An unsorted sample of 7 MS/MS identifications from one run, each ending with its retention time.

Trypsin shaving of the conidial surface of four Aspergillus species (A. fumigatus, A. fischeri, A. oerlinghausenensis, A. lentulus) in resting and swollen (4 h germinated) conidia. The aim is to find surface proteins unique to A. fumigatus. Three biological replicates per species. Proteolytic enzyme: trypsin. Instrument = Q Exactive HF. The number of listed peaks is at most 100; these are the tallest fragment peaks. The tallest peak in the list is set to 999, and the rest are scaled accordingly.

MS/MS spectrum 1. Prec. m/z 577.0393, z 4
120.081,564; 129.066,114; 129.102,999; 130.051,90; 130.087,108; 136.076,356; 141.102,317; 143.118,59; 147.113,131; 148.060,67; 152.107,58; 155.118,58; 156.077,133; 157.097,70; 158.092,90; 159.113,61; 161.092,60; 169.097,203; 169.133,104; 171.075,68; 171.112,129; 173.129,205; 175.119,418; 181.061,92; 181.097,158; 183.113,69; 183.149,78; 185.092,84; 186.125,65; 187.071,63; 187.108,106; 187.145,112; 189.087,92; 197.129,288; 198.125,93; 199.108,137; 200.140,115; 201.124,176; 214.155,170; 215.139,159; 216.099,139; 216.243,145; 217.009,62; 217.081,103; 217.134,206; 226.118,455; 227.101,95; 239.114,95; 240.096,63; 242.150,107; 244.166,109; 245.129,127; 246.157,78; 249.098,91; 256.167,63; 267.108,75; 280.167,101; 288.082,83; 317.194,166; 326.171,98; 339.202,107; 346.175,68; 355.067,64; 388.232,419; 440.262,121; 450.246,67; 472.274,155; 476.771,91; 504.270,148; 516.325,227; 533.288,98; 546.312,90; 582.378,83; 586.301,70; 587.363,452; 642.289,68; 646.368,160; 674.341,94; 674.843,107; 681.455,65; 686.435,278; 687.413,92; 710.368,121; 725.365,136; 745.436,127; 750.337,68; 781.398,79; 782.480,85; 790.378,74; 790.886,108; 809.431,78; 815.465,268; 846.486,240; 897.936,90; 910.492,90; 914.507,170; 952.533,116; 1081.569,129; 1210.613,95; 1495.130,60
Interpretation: APQLTSQMTHEEHEVAKAAAR
Est. probability: 0.99
Could also be: none close
Explained peaks: a2 = 141.10 | y1-NH3 = 158.09 | b2 = 169.10 | y1 = 175.12 | y2 = 246.16 | y3 = 317.19 | int PQL = 339.20 | y4 = 388.23 | y9(2+) = 476.77 | y5 = 516.33 | y6 = 587.36 | y12(2+) = 674.34 | y12(2+) isotope = 674.84 | y7 = 686.44 | y14(2+) = 790.38 | y14(2+) isotope = 790.89 | y8 = 815.47 | y16(2+) = 897.94 | y9 = 952.53 | y10 = 1081.57 | y11 = 1210.61
Recorded at 41.1 min

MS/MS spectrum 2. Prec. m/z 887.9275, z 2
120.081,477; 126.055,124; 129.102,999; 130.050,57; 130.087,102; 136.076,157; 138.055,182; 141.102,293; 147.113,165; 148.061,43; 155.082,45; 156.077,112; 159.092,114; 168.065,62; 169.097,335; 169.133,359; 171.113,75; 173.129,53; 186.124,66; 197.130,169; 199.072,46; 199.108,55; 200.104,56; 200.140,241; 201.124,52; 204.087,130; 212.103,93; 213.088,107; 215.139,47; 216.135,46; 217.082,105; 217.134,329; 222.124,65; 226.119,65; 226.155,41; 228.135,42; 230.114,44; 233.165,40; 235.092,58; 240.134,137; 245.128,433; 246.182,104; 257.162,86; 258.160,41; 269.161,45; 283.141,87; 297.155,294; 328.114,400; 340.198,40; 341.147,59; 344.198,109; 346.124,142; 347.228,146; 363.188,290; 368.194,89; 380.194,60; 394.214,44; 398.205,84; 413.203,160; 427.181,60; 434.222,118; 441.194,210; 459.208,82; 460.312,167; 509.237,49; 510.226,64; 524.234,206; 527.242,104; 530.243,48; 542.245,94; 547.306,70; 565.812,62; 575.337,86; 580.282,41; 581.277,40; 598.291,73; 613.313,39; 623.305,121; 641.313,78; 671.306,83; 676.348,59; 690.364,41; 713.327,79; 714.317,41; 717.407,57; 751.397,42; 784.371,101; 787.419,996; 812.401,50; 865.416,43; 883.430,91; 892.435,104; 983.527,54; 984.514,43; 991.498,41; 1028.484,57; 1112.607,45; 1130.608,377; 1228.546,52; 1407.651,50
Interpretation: APAQTEWVSEELAKSE
Est. probability: 0.99
Could also be: none close
Explained peaks: y1-H2O = 130.05 | a2 = 141.10 | y1 = 148.06 | immonium W = 159.09 | b2 = 169.10 | y2-H2O = 217.08 | b3-H2O = 222.12 | y2 = 235.09 | b3 = 240.13 | a4 = 340.20 | y3 = 363.19 | b4 = 368.19 | y4 = 434.22 | y5 = 547.31 | b6-H2O = 580.28 | b6 = 598.29 | y6 = 676.35 | b7 = 784.37 | b8-H2O = 865.42 | b8 = 883.43 | y8 = 892.44 | y9 = 991.50 | b11 = 1228.55 | y12 = 1407.65
Recorded at 49.8 min

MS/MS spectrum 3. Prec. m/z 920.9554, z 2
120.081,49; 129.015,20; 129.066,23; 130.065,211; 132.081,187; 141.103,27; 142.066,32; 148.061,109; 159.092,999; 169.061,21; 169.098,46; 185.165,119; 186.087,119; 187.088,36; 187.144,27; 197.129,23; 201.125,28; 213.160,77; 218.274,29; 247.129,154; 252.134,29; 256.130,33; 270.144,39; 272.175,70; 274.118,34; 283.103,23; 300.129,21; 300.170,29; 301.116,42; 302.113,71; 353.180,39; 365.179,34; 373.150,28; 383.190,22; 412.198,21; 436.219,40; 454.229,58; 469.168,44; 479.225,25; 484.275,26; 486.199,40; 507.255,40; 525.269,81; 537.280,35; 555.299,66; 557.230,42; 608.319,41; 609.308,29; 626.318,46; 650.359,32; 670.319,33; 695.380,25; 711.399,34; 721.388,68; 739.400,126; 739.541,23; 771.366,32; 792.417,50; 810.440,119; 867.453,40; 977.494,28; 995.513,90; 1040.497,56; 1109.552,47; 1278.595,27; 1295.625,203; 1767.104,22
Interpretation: APSPTATLAGQNADWIVE
Est. probability: 0.99
Could also be: none close
Explained peaks: int AG = 129.07 | a2 = 141.10 | y1 = 148.06 | immonium W = 159.09 | b2 = 169.10 | int IV-CO = 185.17 | int GQ = 186.09 | int IV = 213.16 | y2 = 247.13 | int PTA-H2O = 252.13 | b3 = 256.13 | int PTA = 270.14 | int WI-CO = 272.18 | int DW-CO = 274.12 | int GQN = 300.13 | int WI = 300.17 | int NAD = 301.12 | int DW = 302.11 | b4 = 353.18 | int ADW = 373.15 | int PSPT = 383.19 | b5-H2O = 436.22 | b5 = 454.23 | int PTATL = 484.28 | b6-H2O = 507.26 | b6 = 525.27 | b7 = 626.32 | b8-H2O = 721.39 | b8 = 739.40 | b9-H2O = 792.42 | b9 = 810.44 | b10 = 867.45 | b11-H2O = 977.49 | b11 = 995.51 | b12 = 1109.55 | b14-NH3 = 1278.60 | b14 = 1295.63
Recorded at 57.2 min

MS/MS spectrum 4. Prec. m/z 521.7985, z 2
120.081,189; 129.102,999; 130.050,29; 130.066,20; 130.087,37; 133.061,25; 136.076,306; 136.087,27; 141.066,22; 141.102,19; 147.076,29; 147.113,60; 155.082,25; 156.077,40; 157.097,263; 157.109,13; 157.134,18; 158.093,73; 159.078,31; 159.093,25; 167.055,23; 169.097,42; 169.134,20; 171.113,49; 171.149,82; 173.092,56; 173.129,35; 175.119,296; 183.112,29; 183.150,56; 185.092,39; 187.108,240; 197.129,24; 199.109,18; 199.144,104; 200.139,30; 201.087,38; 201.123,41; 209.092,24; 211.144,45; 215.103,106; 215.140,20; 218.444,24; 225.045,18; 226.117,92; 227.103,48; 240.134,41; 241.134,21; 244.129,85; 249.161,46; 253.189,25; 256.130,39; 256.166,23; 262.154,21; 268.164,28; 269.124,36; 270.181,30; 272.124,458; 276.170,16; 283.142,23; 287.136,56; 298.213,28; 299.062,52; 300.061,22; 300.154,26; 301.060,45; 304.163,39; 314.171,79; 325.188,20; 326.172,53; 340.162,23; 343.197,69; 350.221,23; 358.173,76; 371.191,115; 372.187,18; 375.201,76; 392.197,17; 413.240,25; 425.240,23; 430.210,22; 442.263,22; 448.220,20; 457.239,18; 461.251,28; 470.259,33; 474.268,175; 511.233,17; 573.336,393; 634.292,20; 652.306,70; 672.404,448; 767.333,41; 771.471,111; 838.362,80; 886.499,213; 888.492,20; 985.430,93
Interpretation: GVDVVVVAER
Est. probability: 0.99
Could also be: none close
Explained peaks: a2 = 129.10 | b2 = 157.10 | y1-H2O = 157.11 | y1-NH3 = 158.09 | int VA = 171.11 | int VV-CO = 171.15 | int AE-CO = 173.09 | y1 = 175.12 | int VD-CO = 187.11 | int VV = 199.14 | int AE = 201.09 | int VD = 215.10 | a3 = 244.13 | int VVA = 270.18 | b3 = 272.12 | y2-NH3 = 287.14 | int VVV = 298.21 | int VAE = 300.15 | y2 = 304.16 | int VDV = 314.17 | a4 = 343.20 | y3-NH3 = 358.17 | b4 = 371.19 | y3 = 375.20 | int VDVV = 413.24 | a5 = 442.26 | y4-NH3 = 457.24 | b5 = 470.26 | y4 = 474.27 | y5 = 573.34 | y6 = 672.40 | y7 = 771.47 | y8 = 886.50
Recorded at 42.3 min

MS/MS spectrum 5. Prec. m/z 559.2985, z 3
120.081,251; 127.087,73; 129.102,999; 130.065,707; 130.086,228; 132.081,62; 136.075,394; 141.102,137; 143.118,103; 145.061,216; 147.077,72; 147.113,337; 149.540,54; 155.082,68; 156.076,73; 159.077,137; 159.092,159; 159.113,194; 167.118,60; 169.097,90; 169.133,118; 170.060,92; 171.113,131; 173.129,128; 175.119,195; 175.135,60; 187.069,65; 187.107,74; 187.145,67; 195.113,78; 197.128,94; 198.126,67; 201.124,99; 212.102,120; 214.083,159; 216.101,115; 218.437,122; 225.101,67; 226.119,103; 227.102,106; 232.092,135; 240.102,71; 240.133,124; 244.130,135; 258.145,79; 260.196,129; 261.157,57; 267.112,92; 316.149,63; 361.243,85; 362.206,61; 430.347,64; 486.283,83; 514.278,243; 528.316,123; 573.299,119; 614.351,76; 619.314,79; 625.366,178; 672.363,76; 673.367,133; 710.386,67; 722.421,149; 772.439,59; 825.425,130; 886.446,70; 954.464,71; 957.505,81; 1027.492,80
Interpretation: RPPYPVDEPPPAVNK
Est. probability: 0.99
Could also be: none close
Explained peaks: y1-H2O = 129.10 | y1-NH3 = 130.09 | immonium Y = 136.08 | y1 = 147.11 | y2-NH3 = 244.13 | y2 = 261.16 | a4 = 486.28 | b4 = 514.28 | y5 = 528.32 | y11-NH3(2+) = 573.30 | y6 = 625.37 | b6 = 710.39 | y7 = 722.42 | b7 = 825.43 | b8 = 954.46
Recorded at 38.4 min

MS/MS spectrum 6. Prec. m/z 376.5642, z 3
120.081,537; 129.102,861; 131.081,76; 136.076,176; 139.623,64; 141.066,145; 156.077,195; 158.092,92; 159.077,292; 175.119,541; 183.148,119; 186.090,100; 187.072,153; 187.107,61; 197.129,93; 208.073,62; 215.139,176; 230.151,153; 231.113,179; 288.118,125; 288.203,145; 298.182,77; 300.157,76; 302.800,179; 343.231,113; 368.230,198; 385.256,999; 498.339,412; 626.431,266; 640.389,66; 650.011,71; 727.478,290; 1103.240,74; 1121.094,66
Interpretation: TGELTKIPLR
Est. probability: 0.99
Could also be: none close
Explained peaks: a2 = 131.08 | b2-H2O = 141.07 | y1-NH3 = 158.09 | b2 = 159.08 | y1 = 175.12 | int GE = 187.07 | int LT-H2O = 197.13 | int LT = 215.14 | int TK = 230.15 | b3 = 288.12 | y2 = 288.20 | int GEL = 300.16 | int LTK = 343.23 | y3-NH3 = 368.23 | y3 = 385.26 | y4 = 498.34 | y5 = 626.43 | y6 = 727.48
Recorded at 42.0 min

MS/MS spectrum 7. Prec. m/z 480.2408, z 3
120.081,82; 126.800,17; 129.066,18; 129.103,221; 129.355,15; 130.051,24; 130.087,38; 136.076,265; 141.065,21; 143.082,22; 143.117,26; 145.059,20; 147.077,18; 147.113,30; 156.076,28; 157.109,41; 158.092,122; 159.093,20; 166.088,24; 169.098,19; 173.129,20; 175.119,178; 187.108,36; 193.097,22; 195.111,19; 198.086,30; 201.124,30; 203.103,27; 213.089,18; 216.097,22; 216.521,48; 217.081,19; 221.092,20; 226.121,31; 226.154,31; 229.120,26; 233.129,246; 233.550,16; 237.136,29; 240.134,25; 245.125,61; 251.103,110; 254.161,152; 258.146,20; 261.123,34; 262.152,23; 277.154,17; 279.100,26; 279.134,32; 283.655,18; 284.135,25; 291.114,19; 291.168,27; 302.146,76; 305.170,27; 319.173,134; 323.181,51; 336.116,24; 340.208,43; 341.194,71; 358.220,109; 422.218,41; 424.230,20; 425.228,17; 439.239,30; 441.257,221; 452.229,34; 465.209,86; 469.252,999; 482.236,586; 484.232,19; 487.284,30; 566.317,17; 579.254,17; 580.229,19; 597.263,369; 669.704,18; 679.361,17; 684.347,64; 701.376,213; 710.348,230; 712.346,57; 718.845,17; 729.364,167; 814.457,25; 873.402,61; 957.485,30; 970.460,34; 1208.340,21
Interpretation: RPSQPYIDYGSR
Est. probability: 0.99
Could also be: none close
Explained peaks: immonium Y = 136.08 | int GS = 145.06 | y1-H2O = 157.11 | y1-NH3 = 158.09 | y1 = 175.12 | int YG-CO = 193.10 | int SQ-H2O = 198.09 | int ID-CO = 201.12 | int SQ = 216.10 | int YG = 221.09 | b4-H2O(2+) = 226.12 | int ID = 229.12 | int PY-CO = 233.13 | b2-NH3 = 237.14 | y2-NH3 = 245.13 | int DY-CO = 251.10 | b2 = 254.16 | int PY = 261.12 | y2 = 262.15 | int YI = 277.15 | int DY = 279.10 | b5(2+) = 283.66 | y3-NH3 = 302.15 | y3 = 319.17 | b3-H2O = 323.18 | int DYG = 336.12 | b3 = 341.19 | a4 = 441.26 | b4-NH3 = 452.23 | y4-NH3 = 465.21 | b4 = 469.25 | y4 = 482.24 | y5-H2O = 579.25 | y5-NH3 = 580.23 | y5 = 597.26 | a6 = 701.38 | y6 = 710.35 | b6-NH3 = 712.35 | b6 = 729.36 | y7 = 873.40 | b8 = 957.49 | y8 = 970.46
Recorded at 37.0 min